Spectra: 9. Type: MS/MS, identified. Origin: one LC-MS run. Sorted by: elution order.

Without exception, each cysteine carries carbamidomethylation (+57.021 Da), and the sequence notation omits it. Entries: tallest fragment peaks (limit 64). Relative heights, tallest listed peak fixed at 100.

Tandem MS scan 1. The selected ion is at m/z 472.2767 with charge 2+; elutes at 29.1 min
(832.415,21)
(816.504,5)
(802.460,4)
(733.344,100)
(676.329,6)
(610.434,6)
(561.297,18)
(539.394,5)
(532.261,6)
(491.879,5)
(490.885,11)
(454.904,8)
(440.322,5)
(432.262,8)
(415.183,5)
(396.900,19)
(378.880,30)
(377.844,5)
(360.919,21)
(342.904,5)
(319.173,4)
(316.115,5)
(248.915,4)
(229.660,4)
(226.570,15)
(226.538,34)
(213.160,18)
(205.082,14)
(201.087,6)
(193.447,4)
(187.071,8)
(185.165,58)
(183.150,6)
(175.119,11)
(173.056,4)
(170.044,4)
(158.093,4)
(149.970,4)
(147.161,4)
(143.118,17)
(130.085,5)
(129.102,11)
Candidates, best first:
- KVVIVAEDA, 90%
PTMs: none; Theoretical neutral mass: 942.5386 Da; Neutral mass: 942.539 Da
Peaks accounted for:
(832.415,21) none
(816.504,5) none
(802.460,4) none
(733.344,100) none
(676.329,6) none
(610.434,6) b6+
(561.297,18) none
(539.394,5) b5+
(532.261,6) none
(491.879,5) none
(490.885,11) none
(454.904,8) none
(440.322,5) b4+
(432.262,8) none
(415.183,5) none
(396.900,19) none
(378.880,30) none
(377.844,5) none
(360.919,21) none
(342.904,5) none
(319.173,4) none
(316.115,5) y3-H2O+
(248.915,4) none
(229.660,4) none
(226.570,15) none
(226.538,34) none
(213.160,18) none
(205.082,14) y2+
(201.087,6) none
(193.447,4) none
(187.071,8) y2-H2O+
(185.165,58) none
(183.150,6) none
(175.119,11) none
(173.056,4) none
(170.044,4) none
(158.093,4) none
(149.970,4) none
(147.161,4) none
(143.118,17) none
(130.085,5) none
(129.102,11) none

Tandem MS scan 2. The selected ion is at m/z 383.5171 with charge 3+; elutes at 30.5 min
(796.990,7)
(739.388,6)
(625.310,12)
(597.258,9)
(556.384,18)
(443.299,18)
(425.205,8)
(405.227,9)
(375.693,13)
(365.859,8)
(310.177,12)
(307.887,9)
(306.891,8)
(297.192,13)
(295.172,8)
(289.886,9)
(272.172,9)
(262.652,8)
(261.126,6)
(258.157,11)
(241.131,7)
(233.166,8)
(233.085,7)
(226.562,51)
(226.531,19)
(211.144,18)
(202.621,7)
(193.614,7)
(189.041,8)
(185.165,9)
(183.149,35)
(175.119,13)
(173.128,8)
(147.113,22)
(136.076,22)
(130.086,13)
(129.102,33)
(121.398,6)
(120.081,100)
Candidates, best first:
- TRFFGDDYK, 99%
PTMs: none; Theoretical neutral mass: 1147.5298 Da; Neutral mass: 1147.529 Da
Peaks accounted for:
(796.990,7) none
(739.388,6) none
(625.310,12) none
(597.258,9) y5+
(556.384,18) none
(443.299,18) none
(425.205,8) y3+
(405.227,9) b3+
(375.693,13) none
(365.859,8) none
(310.177,12) y2+
(307.887,9) none
(306.891,8) none
(297.192,13) none
(295.172,8) none
(289.886,9) none
(272.172,9) none
(262.652,8) none
(261.126,6) none
(258.157,11) b2+
(241.131,7) b2-NH3+
(233.166,8) none
(233.085,7) none
(226.562,51) none
(226.531,19) none
(211.144,18) none
(202.621,7) none
(193.614,7) none
(189.041,8) none
(185.165,9) none
(183.149,35) none
(175.119,13) none
(173.128,8) none
(147.113,22) y1+
(136.076,22) immonium Y
(130.086,13) y1-NH3+
(129.102,33) y1-H2O+
(121.398,6) none
(120.081,100) immonium F

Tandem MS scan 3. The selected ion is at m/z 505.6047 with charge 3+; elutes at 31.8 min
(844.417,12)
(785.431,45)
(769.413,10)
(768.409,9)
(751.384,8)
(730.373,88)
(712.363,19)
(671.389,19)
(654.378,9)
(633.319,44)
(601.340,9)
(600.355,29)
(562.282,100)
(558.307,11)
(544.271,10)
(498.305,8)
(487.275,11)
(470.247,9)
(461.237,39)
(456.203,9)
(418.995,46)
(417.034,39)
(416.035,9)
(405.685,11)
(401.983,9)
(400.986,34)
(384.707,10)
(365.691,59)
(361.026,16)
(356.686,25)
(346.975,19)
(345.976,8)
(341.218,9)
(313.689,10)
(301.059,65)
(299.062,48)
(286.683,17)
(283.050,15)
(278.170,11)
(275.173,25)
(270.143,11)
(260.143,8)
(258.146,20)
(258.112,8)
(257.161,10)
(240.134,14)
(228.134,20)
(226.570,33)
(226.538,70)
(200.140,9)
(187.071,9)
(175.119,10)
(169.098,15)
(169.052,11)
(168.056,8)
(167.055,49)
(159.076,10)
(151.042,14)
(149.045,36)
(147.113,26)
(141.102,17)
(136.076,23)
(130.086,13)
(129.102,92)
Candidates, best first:
- MKLNIANPATGEQK, 99%
PTMs: none; Theoretical neutral mass: 1513.7923 Da; Neutral mass: 1513.792 Da
Peaks accounted for:
(844.417,12) y8+
(785.431,45) b7+
(769.413,10) none
(768.409,9) b7-NH3+
(751.384,8) none
(730.373,88) y7+
(712.363,19) y7-H2O+
(671.389,19) b6+
(654.378,9) none
(633.319,44) y6+
(601.340,9) none
(600.355,29) b5+
(562.282,100) y5+
(558.307,11) none
(544.271,10) y5-H2O+
(498.305,8) none
(487.275,11) b4+
(470.247,9) b4-NH3+
(461.237,39) y4+
(456.203,9) none
(418.995,46) none
(417.034,39) none
(416.035,9) none
(405.685,11) none
(401.983,9) none
(400.986,34) none
(384.707,10) b7-NH3++
(365.691,59) y7++
(361.026,16) none
(356.686,25) y7-H2O++
(346.975,19) none
(345.976,8) none
(341.218,9) internal-LNI
(313.689,10) none
(301.059,65) none
(299.062,48) none
(286.683,17) none
(283.050,15) none
(278.170,11) none
(275.173,25) y2+
(270.143,11) none
(260.143,8) b2+
(258.146,20) y2-NH3+
(258.112,8) none
(257.161,10) y2-H2O+
(240.134,14) none
(228.134,20) internal-LN
(226.570,33) none
(226.538,70) none
(200.140,9) internal-LN-CO
(187.071,9) internal-GE
(175.119,10) none
(169.098,15) internal-PA
(169.052,11) none
(168.056,8) none
(167.055,49) none
(159.076,10) internal-TG
(151.042,14) none
(149.045,36) none
(147.113,26) y1+
(141.102,17) internal-PA-CO
(136.076,23) none
(130.086,13) y1-NH3+
(129.102,92) y1-H2O+

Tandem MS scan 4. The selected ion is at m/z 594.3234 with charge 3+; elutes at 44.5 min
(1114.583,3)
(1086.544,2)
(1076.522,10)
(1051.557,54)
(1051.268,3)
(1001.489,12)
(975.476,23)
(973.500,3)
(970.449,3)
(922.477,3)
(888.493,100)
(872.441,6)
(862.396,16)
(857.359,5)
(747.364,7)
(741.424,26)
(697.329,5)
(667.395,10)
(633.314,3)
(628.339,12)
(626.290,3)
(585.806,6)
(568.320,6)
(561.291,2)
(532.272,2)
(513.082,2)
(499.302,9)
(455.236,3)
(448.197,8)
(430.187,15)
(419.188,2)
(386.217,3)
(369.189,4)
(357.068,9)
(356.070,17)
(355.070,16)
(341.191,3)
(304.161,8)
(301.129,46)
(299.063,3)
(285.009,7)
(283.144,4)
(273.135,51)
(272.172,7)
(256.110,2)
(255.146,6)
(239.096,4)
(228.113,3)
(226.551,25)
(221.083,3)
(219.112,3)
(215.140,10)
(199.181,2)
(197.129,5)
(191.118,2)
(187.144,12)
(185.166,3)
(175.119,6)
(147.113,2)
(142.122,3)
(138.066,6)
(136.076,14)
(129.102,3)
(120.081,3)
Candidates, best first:
- TSIRLEGDEIVINGHK, 90%
PTMs: none; Theoretical neutral mass: 1779.9479 Da; Neutral mass: 1779.948 Da
Peaks accounted for:
(1114.583,3) b10+
(1086.544,2) none
(1076.522,10) none
(1051.557,54) none
(1051.268,3) none
(1001.489,12) b9+
(975.476,23) none
(973.500,3) a9+
(970.449,3) none
(922.477,3) none
(888.493,100) none
(872.441,6) b8+
(862.396,16) none
(857.359,5) none
(747.364,7) none
(741.424,26) none
(697.329,5) none
(667.395,10) y6+
(633.314,3) none
(628.339,12) none
(626.290,3) none
(585.806,6) none
(568.320,6) y5+
(561.291,2) none
(532.272,2) y10-H2O++
(513.082,2) none
(499.302,9) none
(455.236,3) y4+
(448.197,8) none
(430.187,15) none
(419.188,2) none
(386.217,3) none
(369.189,4) none
(357.068,9) none
(356.070,17) none
(355.070,16) none
(341.191,3) y3+
(304.161,8) none
(301.129,46) none
(299.063,3) none
(285.009,7) none
(283.144,4) none
(273.135,51) none
(272.172,7) none
(256.110,2) none
(255.146,6) none
(239.096,4) none
(228.113,3) none
(226.551,25) none
(221.083,3) none
(219.112,3) none
(215.140,10) none
(199.181,2) none
(197.129,5) none
(191.118,2) none
(187.144,12) none
(185.166,3) none
(175.119,6) none
(147.113,2) y1+
(142.122,3) none
(138.066,6) none
(136.076,14) none
(129.102,3) y1-H2O+
(120.081,3) none

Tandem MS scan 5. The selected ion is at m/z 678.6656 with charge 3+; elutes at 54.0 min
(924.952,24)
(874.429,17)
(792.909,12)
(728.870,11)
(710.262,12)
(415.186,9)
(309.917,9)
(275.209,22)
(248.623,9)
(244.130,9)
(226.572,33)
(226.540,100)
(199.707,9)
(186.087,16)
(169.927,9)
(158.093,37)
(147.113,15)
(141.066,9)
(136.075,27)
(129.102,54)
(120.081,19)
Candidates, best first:
- NATYEERLDFLEYDKK, 90%
PTMs: none; Theoretical neutral mass: 2032.9742 Da; Neutral mass: 2032.975 Da
Peaks accounted for:
(924.952,24) y14++
(874.429,17) y13++
(792.909,12) y12++
(728.870,11) none
(710.262,12) none
(415.186,9) none
(309.917,9) none
(275.209,22) y2+
(248.623,9) none
(244.130,9) internal-DK
(226.572,33) none
(226.540,100) none
(199.707,9) none
(186.087,16) b2+
(169.927,9) none
(158.093,37) a2+
(147.113,15) y1+
(141.066,9) none
(136.075,27) immonium Y
(129.102,54) y1-H2O+
(120.081,19) immonium F

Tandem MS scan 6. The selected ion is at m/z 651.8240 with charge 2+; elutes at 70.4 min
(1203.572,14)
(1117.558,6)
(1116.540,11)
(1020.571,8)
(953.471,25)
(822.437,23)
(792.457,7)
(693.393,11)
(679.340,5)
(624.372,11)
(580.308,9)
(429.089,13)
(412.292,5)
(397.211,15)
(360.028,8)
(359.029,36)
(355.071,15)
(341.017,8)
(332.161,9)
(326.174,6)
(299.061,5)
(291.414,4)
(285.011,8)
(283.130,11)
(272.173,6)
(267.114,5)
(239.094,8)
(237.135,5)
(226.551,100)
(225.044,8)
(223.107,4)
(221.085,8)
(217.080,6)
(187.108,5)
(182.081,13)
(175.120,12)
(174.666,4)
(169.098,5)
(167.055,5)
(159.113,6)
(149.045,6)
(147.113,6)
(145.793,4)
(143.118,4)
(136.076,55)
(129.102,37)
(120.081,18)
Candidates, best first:
- VSYMEIYLER, 99%
PTMs: none; Theoretical neutral mass: 1301.6326 Da; Neutral mass: 1301.633 Da
Peaks accounted for:
(1203.572,14) y9+
(1117.558,6) none
(1116.540,11) y8+
(1020.571,8) none
(953.471,25) y7+
(822.437,23) y6+
(792.457,7) none
(693.393,11) y5+
(679.340,5) none
(624.372,11) none
(580.308,9) y4+
(429.089,13) none
(412.292,5) none
(397.211,15) none
(360.028,8) none
(359.029,36) none
(355.071,15) none
(341.017,8) none
(332.161,9) b3-H2O+
(326.174,6) none
(299.061,5) none
(291.414,4) none
(285.011,8) none
(283.130,11) none
(272.173,6) none
(267.114,5) none
(239.094,8) none
(237.135,5) none
(226.551,100) none
(225.044,8) none
(223.107,4) none
(221.085,8) none
(217.080,6) none
(187.108,5) b2+
(182.081,13) none
(175.120,12) y1+
(174.666,4) none
(169.098,5) b2-H2O+
(167.055,5) none
(159.113,6) a2+
(149.045,6) none
(147.113,6) none
(145.793,4) none
(143.118,4) none
(136.076,55) immonium Y
(129.102,37) none
(120.081,18) none

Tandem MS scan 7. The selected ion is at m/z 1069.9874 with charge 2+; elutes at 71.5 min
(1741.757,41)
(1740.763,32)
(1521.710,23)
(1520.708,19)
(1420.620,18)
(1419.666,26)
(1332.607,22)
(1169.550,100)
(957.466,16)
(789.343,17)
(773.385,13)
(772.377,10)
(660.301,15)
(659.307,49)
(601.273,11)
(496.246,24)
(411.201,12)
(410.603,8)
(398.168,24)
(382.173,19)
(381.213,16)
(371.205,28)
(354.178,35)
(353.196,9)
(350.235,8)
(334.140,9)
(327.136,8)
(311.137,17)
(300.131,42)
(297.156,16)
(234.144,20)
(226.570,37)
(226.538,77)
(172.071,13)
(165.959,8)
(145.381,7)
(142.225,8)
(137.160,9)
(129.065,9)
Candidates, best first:
- GANGVGYTSYPDNAIYDFSK, 99%
PTMs: none; Theoretical neutral mass: 2137.9593 Da; Neutral mass: 2137.960 Da
Peaks accounted for:
(1741.757,41) b17-NH3+
(1740.763,32) y15+
(1521.710,23) y13+ isotope
(1520.708,19) y13+
(1420.620,18) none
(1419.666,26) y12+
(1332.607,22) y11+
(1169.550,100) y10+
(957.466,16) y8+
(789.343,17) b9-H2O+
(773.385,13) none
(772.377,10) y6+
(660.301,15) none
(659.307,49) y5+
(601.273,11) b7-H2O+
(496.246,24) y4+
(411.201,12) none
(410.603,8) none
(398.168,24) internal-PDNA
(382.173,19) b5-NH3+
(381.213,16) y3+
(371.205,28) none
(354.178,35) none
(353.196,9) none
(350.235,8) none
(334.140,9) none
(327.136,8) none
(311.137,17) none
(300.131,42) b4+
(297.156,16) none
(234.144,20) y2+
(226.570,37) none
(226.538,77) none
(172.071,13) internal-NG
(165.959,8) none
(145.381,7) none
(142.225,8) none
(137.160,9) none
(129.065,9) b2+

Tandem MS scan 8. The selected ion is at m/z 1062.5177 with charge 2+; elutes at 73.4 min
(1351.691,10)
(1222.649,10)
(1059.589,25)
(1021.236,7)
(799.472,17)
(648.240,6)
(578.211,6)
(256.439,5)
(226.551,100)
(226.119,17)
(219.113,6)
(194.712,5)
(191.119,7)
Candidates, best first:
- AFDDPQVEYPYPIGSAQVK, 90%
PTMs: none; Theoretical neutral mass: 2123.0211 Da; Neutral mass: 2123.021 Da
Peaks accounted for:
(1351.691,10) y12+
(1222.649,10) y11+
(1059.589,25) y10+
(1021.236,7) none
(799.472,17) y8+
(648.240,6) none
(578.211,6) none
(256.439,5) none
(226.551,100) none
(226.119,17) none
(219.113,6) b2+
(194.712,5) none
(191.119,7) a2+

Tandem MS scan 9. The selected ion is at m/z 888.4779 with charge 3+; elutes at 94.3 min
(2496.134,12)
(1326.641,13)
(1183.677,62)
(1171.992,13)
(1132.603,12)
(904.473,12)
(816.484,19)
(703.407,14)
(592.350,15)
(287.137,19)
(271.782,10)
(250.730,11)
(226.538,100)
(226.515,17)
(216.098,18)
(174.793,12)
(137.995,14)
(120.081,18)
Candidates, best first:
- SQALM(+15.99)AELLHEAGLPNGVLNIISTR, 90%
PTMs: oxidation on M5; Theoretical neutral mass: 2662.4112 Da; Neutral mass: 2662.412 Da
Peaks accounted for:
(2496.134,12) none
(1326.641,13) none
(1183.677,62) y11+
(1171.992,13) none
(1132.603,12) y21++
(904.473,12) none
(816.484,19) y7+
(703.407,14) y6+
(592.350,15) y11++
(287.137,19) b3+
(271.782,10) none
(250.730,11) none
(226.538,100) none
(226.515,17) none
(216.098,18) b2+
(174.793,12) none
(137.995,14) none
(120.081,18) none

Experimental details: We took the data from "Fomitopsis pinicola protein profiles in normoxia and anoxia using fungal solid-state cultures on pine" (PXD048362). The sample material stems from Fomitopsis pinicola. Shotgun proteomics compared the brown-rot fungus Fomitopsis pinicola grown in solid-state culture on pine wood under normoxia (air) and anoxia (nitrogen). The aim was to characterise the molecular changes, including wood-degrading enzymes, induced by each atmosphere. The proteins were cleaved with trypsin. The measurements were made on Orbitrap Exploris 480.